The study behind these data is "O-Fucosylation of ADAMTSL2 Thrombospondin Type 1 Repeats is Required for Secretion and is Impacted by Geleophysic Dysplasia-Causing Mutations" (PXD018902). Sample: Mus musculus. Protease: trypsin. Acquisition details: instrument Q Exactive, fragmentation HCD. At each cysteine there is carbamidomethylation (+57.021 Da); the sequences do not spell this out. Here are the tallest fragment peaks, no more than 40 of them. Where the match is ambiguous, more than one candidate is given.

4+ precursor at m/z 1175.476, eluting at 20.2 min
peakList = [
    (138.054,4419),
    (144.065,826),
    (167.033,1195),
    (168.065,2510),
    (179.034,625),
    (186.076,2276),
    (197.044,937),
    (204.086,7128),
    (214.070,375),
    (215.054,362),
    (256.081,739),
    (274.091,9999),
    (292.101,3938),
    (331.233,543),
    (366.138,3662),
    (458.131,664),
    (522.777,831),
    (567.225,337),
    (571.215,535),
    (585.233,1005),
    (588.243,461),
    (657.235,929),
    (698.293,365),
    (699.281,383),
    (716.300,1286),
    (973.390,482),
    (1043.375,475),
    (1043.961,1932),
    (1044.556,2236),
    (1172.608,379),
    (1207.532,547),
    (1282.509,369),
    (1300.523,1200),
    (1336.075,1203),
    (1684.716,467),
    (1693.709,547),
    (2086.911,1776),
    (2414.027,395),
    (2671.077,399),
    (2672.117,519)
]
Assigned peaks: no assignments
Candidate peptides: unassigned
Measured neutral mass: 4697.875 Da